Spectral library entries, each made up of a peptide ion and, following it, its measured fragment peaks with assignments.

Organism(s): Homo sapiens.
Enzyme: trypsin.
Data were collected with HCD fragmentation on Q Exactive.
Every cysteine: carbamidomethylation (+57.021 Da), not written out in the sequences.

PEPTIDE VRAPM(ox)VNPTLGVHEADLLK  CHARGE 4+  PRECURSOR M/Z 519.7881
102.055; 11 "E immonium"
110.071; 16 "H immonium"
120.081; 35 "b2-NH3++"
129.102; 79 "y1-H2O"
130.086; 28 "y1-NH3"
136.075; 18
147.113; 43 "y1"
171.112; 12 "int. LG"
181.097; 13 "int. PT-H2O"
198.639; 55
199.108; 15 "int. PT"
201.123; 30
203.103; 16
212.637; 28 "b4++"
219.149; 18
231.097; 21
240.158; 29
247.144; 10
254.155; 14
260.196; 13 "y2"
267.117; 12
284.171; 15
286.154; 54 "b5++"
289.692; 20
321.691; 10
327.213; 43 "b3"
360.711; 19
373.281; 13 "y3"
413.226; 12 "y7++"
431.578; 13 "y12+++"
445.168; 11
479.308; 14
491.271; 14 "y9++"
505.239; 11
507.303; 18 "b5-CH4SO"
547.813; 21 "y10++"
559.343; 10 "y5"
560.862; 35
571.301; 100 "b5"
596.381; 25
598.337; 20 "y11++"
603.329; 16
617.339; 14 "b12-H2O++"
642.375; 18 "a6"
646.862; 52 "y12++"
651.896; 11
660.901; 35
669.404; 12
670.367; 29 "b6"
688.387; 15 "y6"
691.303; 22
702.895; 10
720.414; 11 "b7-CH4SO"
725.423; 21
766.942; 11
775.947; 52
782.486; 17
784.413; 16 "b7"
825.443; 33 "y7"
920.446; 16
981.534; 36 "y9"
1033.528; 13
1094.618; 15 "y10"
1120.718; 19
How sure: 0.99

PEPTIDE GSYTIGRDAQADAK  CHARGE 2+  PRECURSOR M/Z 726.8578
101.071; 2 "Q immonium"
110.071; 3
129.097; 2
129.102; 38 "y1-H2O"
130.086; 16 "y1-NH3"
136.075; 32 "Y immonium"
137.282; 4
145.060; 1 "b2"
147.113; 36 "y1"
181.710; 2
200.139; 8 "y2-H2O"
201.123; 2 "y2-NH3"
209.071; 1
209.081; 2
218.150; 73 "y2"
237.123; 2 "int. YT-CO"
247.107; 2 "int. YT-H2O"
265.118; 2 "int. YT"
290.113; 9 "b3-H2O"
303.877; 5
308.124; 2 "b3"
315.166; 1 "y3-H2O"
333.177; 11 "y3"
363.165; 2
391.161; 12 "b4-H2O"
404.212; 8 "y4"
409.171; 11 "b4"
504.245; 5 "b5-H2O"
516.245; 2 "b10-H2O++"
532.273; 1 "y5"
573.297; 5 "y11++"
600.275; 2
603.308; 7 "y6"
654.828; 5 "y12++"
684.884; 2
714.312; 10
717.853; 9 "prec-H2O++"
718.345; 11
735.378; 3 "b7"
827.399; 7
850.405; 13 "b8"
914.430; 7 "y9-NH3"
921.441; 9 "b9"
928.443; 6
931.456; 19 "y9"
999.490; 2
1021.500; 2 "a10"
1026.530; 2 "y10-H2O"
1027.514; 2 "y10-NH3"
1044.540; 8 "y10"
1049.499; 14 "b10"
1058.363; 2
1092.536; 6 "a11"
1120.535; 14 "b11"
1135.054; 1
1145.587; 8 "y11"
1163.575; 5
1178.550; 2
1217.552; 2 "b12-H2O"
1218.537; 2 "b12-NH3"
1235.563; 100 "b12"
1235.704; 2
1306.602; 24 "b13"
1324.610; 5
How sure: 0.99

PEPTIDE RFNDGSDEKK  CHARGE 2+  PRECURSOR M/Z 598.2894
101.108; 2 "K immonium"
102.055; 2 "E immonium"
102.372; 2
129.096; 2
129.098; 1
129.102; 100 "y1-H2O"
129.108; 2
130.086; 20 "y1-NH3"
134.261; 2
146.060; 2
147.113; 36 "y1"
147.119; 2
157.108; 2
187.144; 13
209.448; 5
240.134; 15 "int. EK-H2O"
241.562; 1
257.198; 3 "y2-H2O"
258.145; 2 "int. EK"
262.086; 3
275.207; 26 "y2"
303.876; 2
337.150; 1
337.187; 2
357.124; 2
386.239; 13 "y3-H2O"
404.250; 10 "y3"
452.163; 3
490.263; 2
490.762; 10
516.221; 5 "b4-NH3"
533.245; 36 "b4"
534.275; 14
534.743; 6
536.761; 2
536.841; 9
552.616; 2
578.298; 1
580.326; 2
580.778; 6
589.282; 18 "prec-H2O++"
590.275; 7
619.219; 2
663.327; 11 "y6"
677.300; 8 "b6"
720.345; 3
765.392; 2
774.306; 2
775.304; 3 "b7-NH3"
792.200; 2
792.325; 81 "b7"
893.373; 17 "a8"
893.470; 2
904.345; 6 "b8-NH3"
921.368; 73 "b8"
921.468; 3
938.400; 8
970.165; 2
979.516; 3
980.514; 11
1032.438; 3 "b9-NH3"
1049.459; 38 "b9"
1067.476; 8
1237.408; 2
How sure: 0.99

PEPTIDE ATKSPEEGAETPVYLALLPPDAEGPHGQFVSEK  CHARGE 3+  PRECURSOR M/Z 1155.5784
129.102; 16 "y1-H2O"
136.075; 7 "Y immonium"
175.119; 3
177.191; 4
197.128; 3 "int. PV"
210.123; 4
211.144; 3 "int. LP"
227.102; 6 "int. PE"
340.186; 3
360.191; 5 "y6-H2O++"
363.187; 5 "y3"
388.218; 6 "b4"
439.254; 4
452.251; 3
510.219; 3 "int. PPDAE"
517.297; 5
526.759; 4
544.312; 5 "int. PVYLA"
657.395; 5 "int. PVYLAL"
668.382; 6
730.847; 8 "b14++"
749.349; 5 "y14++"
752.888; 5
772.384; 3 "a8"
773.391; 4
778.379; 6 "b15-H2O++"
787.389; 11 "b15++"
788.870; 4 "y15-H2O++"
794.402; 4 "y7"
797.875; 100 "y15++"
800.374; 4 "b8"
801.344; 4
813.902; 11 "b16-H2O++"
822.907; 18 "b16++"
840.431; 7
854.418; 6 "y16++"
866.100; 26
870.444; 4 "b17-H2O++"
879.451; 6 "b17++"
972.013; 8
1000.454; 4 "b10"
1052.509; 16
1059.582; 4
1085.534; 8 "y10"
1101.504; 8 "b11"
1107.571; 5
1165.594; 5
1232.568; 6
1234.587; 5
1236.604; 5
1285.615; 7 "y12"
1289.643; 10
1297.625; 5 "b13"
1298.646; 23
1400.644; 5 "y13"
1448.640; 3
1497.694; 11 "y14"
1504.772; 8
1576.739; 5 "y15-H2O"
1588.804; 6
1594.746; 90 "y15"
1707.828; 6 "y16"
1870.977; 7 "b18"
1943.018; 4
How sure: 0.99

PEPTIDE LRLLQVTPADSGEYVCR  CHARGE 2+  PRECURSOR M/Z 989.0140
109.888; 55
109.893; 7
109.908; 4
109.943; 37
109.948; 5
110.071; 4
129.102; 15
136.075; 6 "Y immonium"
147.112; 5
175.119; 20 "y1"
247.185; 5
247.244; 8
247.261; 6
247.320; 10
247.371; 8
253.166; 12 "b2-NH3"
270.193; 7 "b2"
303.876; 6
318.122; 11 "y2-NH3"
335.148; 4 "y2"
357.176; 6
366.249; 9 "b3-NH3"
479.333; 5 "b4-NH3"
496.360; 4 "b4"
553.290; 6
586.330; 6
597.281; 15 "y4"
607.391; 4 "b5-NH3"
624.415; 4 "b5"
695.490; 4 "a6"
706.459; 4 "b6-NH3"
723.486; 7 "b6"
724.857; 5
824.533; 14 "b7"
870.375; 100 "y7"
943.507; 13
945.039; 32
957.009; 8
960.490; 5
967.000; 34
971.505; 8
979.840; 7
980.010; 19 "prec-H2O++"
980.172; 5
980.506; 27 "prec-NH3++"
1063.618; 4
1107.649; 85 "b10"
1136.468; 4 "y10-NH3"
1153.490; 32 "y10"
1177.629; 4
1247.642; 4
1248.650; 5
1254.538; 20 "y11"
1264.670; 5
1353.605; 12 "y12"
1380.748; 20 "b13"
1393.714; 5
1464.644; 4 "y13-NH3"
1481.672; 6 "y13"
1543.812; 6 "b14"
1594.747; 5 "y14"
1642.869; 9 "b15"
1707.833; 9 "y15"
1802.913; 7 "b16"
How sure: 0.99

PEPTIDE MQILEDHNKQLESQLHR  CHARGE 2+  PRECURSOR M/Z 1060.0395
104.053; 7 "M immonium"
110.071; 4 "H immonium"
117.779; 24
117.835; 15
149.074; 6
175.119; 35 "y1"
243.079; 4 "b2-NH3"
260.106; 51 "b2"
312.177; 14 "y2"
373.190; 38 "b3"
425.261; 9 "y3"
471.244; 5 "int. ILED"
486.273; 8 "b4"
553.319; 5 "y4"
615.315; 5 "b5"
640.351; 31 "y5"
686.857; 6 "y11-NH3++"
695.369; 40 "y11++"
730.342; 12 "b6"
741.410; 7
752.882; 17 "y12++"
769.393; 20 "y6"
773.411; 20
801.469; 4
808.398; 4 "y13-H2O++"
817.402; 15 "y13++"
839.406; 12 "a7"
864.941; 4 "y14-H2O++"
865.434; 7 "y14-NH3++"
867.400; 16 "b7"
873.945; 33 "y14++"
882.476; 28 "y7"
921.482; 5 "y15-H2O++"
921.979; 6 "y15-NH3++"
930.487; 31 "y15++"
981.440; 16 "b8"
986.008; 6 "y16-NH3++"
993.513; 5 "y8-NH3"
994.520; 6 "y16++"
1000.002; 4
1010.535; 36 "y8"
1030.022; 11
1042.520; 20
1051.031; 68 "prec-H2O++"
1051.527; 100 "prec-NH3++"
1109.538; 18 "b9"
1138.630; 31 "y9"
1219.588; 9 "b10-H2O"
1235.644; 5 "y10-NH3"
1237.597; 6 "b10"
1252.673; 41 "y10"
1350.682; 8 "b11"
1372.705; 4 "y11-NH3"
1389.733; 51 "y11"
1479.721; 14 "b12"
1487.737; 4 "y12-NH3"
1504.758; 30 "y12"
1545.816; 10
1633.801; 22 "y13"
1694.807; 4 "b14"
1746.885; 11 "y14"
1807.900; 5 "b15"
1859.967; 5 "y15"
1944.959; 12 "b16"
How sure: 0.99